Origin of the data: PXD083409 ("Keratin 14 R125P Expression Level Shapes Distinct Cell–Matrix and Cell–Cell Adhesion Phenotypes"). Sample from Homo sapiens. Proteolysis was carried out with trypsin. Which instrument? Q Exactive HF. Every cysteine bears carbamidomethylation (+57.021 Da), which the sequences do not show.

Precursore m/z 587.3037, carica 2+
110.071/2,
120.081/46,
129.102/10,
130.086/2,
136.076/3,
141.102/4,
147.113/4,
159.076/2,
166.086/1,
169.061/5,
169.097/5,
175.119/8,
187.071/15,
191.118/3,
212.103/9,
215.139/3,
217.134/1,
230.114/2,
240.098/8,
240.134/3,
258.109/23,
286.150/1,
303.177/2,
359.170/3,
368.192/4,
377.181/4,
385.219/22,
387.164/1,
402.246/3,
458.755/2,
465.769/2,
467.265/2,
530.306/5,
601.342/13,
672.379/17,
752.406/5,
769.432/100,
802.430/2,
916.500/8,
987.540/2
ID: EGAFPAAQVQR, firm
Modifications: none
Calculated mass: 1172.5938 Da
Backbone bonds with an ion: 9 of 10
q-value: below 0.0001
Source protein: Beta-galactoside alpha-2,6-sialyltransferase 2 (ST6GAL2, Q96JF0)
Taxon: Homo sapiens
Measured neutral mass: 1172.593 Da
Residues the ladder does not order: E1-G2
Identified fragments:
120.081 → imm(F)
141.102 → int(PA-28)
159.076 → a2
169.061 → b2-18
169.097 → int(PA)
175.119 → y1
187.071 → b2
230.114 → a3
240.098 → b3-18
240.134 → int(PAA)
258.109 → b3
286.150 → y2-17
303.177 → y2
368.192 → int(PAAQ)
385.219 → y7^2
387.164 → b4-18
402.246 → y3
458.755 → y8^2
530.306 → y4
601.342 → y5
672.379 → y6
752.406 → y7-17
769.432 → y7
916.500 → y8
987.540 → y9